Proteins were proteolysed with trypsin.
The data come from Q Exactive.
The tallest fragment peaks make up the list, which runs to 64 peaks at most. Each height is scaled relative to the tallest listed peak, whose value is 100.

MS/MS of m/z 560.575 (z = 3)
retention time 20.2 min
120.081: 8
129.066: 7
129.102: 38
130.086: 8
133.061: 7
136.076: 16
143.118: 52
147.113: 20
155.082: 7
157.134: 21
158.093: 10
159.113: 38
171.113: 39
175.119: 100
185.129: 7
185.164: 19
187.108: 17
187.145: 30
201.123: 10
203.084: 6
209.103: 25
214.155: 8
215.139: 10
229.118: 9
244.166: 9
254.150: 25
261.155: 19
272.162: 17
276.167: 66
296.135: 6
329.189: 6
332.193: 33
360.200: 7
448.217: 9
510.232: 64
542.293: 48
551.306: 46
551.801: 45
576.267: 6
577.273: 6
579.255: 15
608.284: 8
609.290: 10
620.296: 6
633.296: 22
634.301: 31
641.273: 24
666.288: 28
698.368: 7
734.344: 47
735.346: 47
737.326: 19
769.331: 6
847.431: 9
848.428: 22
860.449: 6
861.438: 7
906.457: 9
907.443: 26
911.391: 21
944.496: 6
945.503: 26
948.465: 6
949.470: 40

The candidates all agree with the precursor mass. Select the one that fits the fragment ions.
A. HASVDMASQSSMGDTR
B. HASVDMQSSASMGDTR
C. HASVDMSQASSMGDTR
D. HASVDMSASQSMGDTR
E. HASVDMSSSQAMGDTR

The answer is B.

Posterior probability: 99%
Peak assignments: y1 (175.12) | y2 (276.17) | y4 (448.22) | y5 (579.26) | y6 (666.29) | y7 (737.33) | y9 (911.39) | b2 (209.10) | b3 (296.14) | b5 (510.23) | b6 (641.27) | b7 (769.33) | y1-NH3 (158.09)
Likely also present: AVTLTGSEGAGR, charge 2, m/z 559.80; its peaks: b2 (171.11) | b3 (272.16) | y4 (360.20) | y7 (633.30) | y8 (734.34) | y9 (847.43)